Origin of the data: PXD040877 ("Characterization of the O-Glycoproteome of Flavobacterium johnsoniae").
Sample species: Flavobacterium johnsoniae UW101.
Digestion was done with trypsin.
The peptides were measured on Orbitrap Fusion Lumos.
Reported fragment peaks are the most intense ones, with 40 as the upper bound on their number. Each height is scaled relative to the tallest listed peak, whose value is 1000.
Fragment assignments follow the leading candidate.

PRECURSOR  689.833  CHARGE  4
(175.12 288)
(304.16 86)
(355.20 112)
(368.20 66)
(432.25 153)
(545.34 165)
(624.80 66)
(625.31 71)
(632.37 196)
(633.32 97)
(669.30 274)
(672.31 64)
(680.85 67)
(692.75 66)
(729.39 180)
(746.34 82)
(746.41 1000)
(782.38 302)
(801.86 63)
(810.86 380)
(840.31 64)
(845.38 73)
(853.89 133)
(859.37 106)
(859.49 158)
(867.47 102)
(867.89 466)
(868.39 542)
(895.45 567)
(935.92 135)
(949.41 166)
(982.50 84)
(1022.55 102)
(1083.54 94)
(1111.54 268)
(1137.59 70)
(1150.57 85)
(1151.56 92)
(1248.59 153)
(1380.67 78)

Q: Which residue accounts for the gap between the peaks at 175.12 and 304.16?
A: gap=129.04; residue=glutamate (E); residue mass=129.04

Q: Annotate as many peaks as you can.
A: 175.12 y1 +R; 304.16 y2 +E; 432.25 y3 +K; 545.34 y4 +L; 632.37 y5 +S; 746.41 y6 +N; 859.49 y7 +I; 1022.55 y8 +Y; 1380.67 y11 +EDN; 669.30 b5; 782.38 b6 +I; 982.50 b8 +IS; 1111.54 b9 +E; 1248.59 b10 +H; 624.80 b10++; 810.86 b13++ +QED; 867.89 b14++ +N; 949.41 b15++ +Y; 729.39 y6-NH3; 801.86 b13-H2O++; 859.37 b14-NH3++; 1083.54 a9; 625.31 b10++ isotope; 868.39 b14++ isotope

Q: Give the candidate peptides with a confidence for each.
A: RYGYEIISEHQEDNYINSLKER (0.98)

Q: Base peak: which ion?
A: m/z 746.41, ion y6, the last 6 residues (NSLKER), charge 1+.

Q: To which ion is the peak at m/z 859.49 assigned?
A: The ion y7 accounts for m/z 859.49: the last 7 residues (INSLKER), charge 1+.

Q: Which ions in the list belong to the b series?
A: b5, b6, b8, b9, b10, b13, b14 and b15.

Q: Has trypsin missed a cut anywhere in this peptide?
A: Yes, 2; the enzyme did not cut after R1 and K20.